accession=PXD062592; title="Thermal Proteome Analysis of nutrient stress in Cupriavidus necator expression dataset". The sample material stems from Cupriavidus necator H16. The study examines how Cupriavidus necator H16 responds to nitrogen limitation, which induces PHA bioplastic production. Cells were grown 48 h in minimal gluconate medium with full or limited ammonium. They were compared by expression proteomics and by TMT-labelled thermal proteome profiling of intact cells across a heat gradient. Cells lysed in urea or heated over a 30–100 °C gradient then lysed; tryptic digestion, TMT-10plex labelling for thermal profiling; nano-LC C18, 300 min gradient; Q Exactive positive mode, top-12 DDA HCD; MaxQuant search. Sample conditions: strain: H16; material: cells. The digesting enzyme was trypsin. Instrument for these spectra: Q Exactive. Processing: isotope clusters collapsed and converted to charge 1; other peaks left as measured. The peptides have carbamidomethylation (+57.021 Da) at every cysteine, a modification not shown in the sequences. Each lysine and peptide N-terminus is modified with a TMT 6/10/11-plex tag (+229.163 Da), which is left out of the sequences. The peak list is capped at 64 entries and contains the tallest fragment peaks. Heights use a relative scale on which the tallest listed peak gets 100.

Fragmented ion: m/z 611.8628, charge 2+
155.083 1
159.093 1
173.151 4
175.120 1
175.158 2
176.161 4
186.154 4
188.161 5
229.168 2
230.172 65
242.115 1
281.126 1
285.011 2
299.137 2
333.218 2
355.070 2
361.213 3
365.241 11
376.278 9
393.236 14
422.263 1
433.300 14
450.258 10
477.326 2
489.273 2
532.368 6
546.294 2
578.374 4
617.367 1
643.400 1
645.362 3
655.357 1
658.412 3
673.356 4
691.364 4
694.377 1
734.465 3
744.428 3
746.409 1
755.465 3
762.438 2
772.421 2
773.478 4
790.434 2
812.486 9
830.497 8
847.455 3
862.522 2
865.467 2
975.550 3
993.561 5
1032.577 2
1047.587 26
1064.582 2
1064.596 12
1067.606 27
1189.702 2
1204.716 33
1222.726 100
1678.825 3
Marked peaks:
cleaved tag	230.172
internal GP(ox)Q	299.137
a1	365.241
y1	376.278
b1	393.236
a2	422.263
y2	433.300
b2	450.258
y3	532.368
y4-NH3	643.400
b4-H2O	673.356
b4	691.364
a5	762.438
b5-H2O	772.421
y5	773.478
b5	790.434
y6	830.497
b6	847.455
precursor	1222.726
Interpretation: YGP(ox)QVGK
How sure: 75%
Not ruled out: none close
Measured neutral mass: 1221.711 Da